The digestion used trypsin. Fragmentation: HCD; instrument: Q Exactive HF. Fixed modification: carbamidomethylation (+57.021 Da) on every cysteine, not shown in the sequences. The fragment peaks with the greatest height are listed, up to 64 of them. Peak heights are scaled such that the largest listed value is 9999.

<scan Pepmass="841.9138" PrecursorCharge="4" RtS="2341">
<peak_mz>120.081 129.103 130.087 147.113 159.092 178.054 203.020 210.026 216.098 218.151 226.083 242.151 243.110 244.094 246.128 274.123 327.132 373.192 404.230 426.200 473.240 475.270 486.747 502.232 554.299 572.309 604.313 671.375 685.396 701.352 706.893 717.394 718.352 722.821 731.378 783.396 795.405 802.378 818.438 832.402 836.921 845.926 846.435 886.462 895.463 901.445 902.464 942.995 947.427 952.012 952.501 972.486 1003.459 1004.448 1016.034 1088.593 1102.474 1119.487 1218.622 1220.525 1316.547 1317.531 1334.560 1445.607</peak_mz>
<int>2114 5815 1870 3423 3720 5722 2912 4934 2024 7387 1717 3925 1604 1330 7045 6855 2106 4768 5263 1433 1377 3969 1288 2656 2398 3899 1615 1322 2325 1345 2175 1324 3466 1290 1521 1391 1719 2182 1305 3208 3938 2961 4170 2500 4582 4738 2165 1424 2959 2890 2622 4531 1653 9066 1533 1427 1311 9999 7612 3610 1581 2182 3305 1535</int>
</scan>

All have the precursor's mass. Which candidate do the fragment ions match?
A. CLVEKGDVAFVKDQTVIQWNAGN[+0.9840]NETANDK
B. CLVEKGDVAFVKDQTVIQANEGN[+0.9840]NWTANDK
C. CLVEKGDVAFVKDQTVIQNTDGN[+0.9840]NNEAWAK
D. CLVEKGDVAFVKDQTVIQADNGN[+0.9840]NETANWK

Candidate C, CLVEKGDVAFVKDQTVIQNTDGN[+0.9840]NNEAWAK. How many b and y ions does each candidate match? 16 for A, 16 for B, 26 for C and 16 for D.

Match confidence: probable, 85%
Also possible: CLVEKGDVAFVKDQTVIQNTDGNN[+0.9840]NEAWAK - outside chance, 10%
Peak labels for the first candidate: imm. F = 120.081 | y(1)-H2O = 129.103 | y(1)-NH3 = 130.087 | y(1) = 147.113 | imm. W = 159.092 | internal-NT = 216.098 | y(2) = 218.151 | internal-IQ = 242.151 | internal-QN = 243.110 | internal-DQ = 244.094 | a(2) = 246.128 | b(2) = 274.123 | b(3) = 373.192 | y(3) = 404.230 | internal-KDQT = 473.240 | y(4) = 475.270 | b(9)++ = 486.747 | b(4) = 502.232 | y(5) = 604.313 | y(6) = 718.352 | y(13)-H2O++ = 722.821 | b(13)++ = 731.378 | b(14)++ = 795.405 | b(7) = 802.378 | y(7) = 832.402 | b(15)-H2O++ = 836.921 | b(15)++ = 845.926 | b(15)++ 13C = 846.435 | b(16)-H2O++ = 886.462 | b(16)++ = 895.463 | b(8) = 901.445 | b(17)-H2O++ = 942.995 | y(8) = 947.427 | b(17)++ = 952.012 | b(9) = 972.486 | y(9) = 1004.448 | b(18)++ = 1016.034 | y(10) = 1119.487 | b(11) = 1218.622 | y(11) = 1220.525 | y(12)-H2O = 1316.547 | y(12)-NH3 = 1317.531 | y(12) = 1334.560 | y(13)-NH3 = 1445.607